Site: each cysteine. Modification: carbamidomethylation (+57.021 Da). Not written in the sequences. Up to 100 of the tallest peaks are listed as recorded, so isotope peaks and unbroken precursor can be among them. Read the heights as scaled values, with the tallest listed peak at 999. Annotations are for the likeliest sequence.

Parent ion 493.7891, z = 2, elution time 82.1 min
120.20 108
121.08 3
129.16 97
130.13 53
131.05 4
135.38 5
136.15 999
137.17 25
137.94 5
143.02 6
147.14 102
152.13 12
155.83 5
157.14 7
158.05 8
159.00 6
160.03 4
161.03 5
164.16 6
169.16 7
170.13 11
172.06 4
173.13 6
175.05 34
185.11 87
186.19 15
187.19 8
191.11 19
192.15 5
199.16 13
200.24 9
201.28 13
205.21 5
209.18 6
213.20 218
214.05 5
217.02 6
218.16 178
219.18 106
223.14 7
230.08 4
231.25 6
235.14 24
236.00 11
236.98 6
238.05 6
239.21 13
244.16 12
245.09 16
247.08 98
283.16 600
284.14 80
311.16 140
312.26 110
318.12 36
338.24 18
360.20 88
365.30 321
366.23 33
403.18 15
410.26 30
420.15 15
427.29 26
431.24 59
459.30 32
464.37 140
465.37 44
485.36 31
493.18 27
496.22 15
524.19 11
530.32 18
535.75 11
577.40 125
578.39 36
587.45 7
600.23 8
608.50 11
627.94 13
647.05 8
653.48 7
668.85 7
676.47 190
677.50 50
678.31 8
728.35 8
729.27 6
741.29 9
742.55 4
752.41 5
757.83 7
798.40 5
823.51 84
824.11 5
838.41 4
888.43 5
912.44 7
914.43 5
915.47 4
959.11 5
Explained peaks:
147.14: y1 +K
218.16: y2 +A
365.30: y3 +F
464.37: y4 +V
577.40: y5 +L
676.47: y6 +V
823.51: y7 +F
311.16: b2 +YF
410.26: b3 +V
129.16: y1-H2O
283.16: a2
120.20: imm. F
366.23: y3 iso1
465.37: y4 iso1
578.39: y5 iso1
677.50: y6 iso1
Candidates, best first:
1. YFVLVFAK | 99%
Modified residues: none
Elemental formula: C52H75N9O10
Calculated mass: 985.5637 Da
Share of listed intensity explained: 46%
Backbone bonds with an ion: 7 of 7
Precursor neutral mass: 985.564 Da
Order not shown by the fragments: none

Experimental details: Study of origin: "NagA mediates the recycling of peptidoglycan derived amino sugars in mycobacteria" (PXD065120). Derived from Mycolicibacterium smegmatis. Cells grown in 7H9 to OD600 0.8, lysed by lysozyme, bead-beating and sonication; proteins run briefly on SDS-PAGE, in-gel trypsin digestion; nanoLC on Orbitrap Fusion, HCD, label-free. Sample details: material: whole cells; medium: Middlebrook 7H9; time: mid-exponential phase (OD600 0.8); genotype: wild type. Protease used: trypsin. Run on Orbitrap Fusion. Fragment tolerance: 0.5 m/z.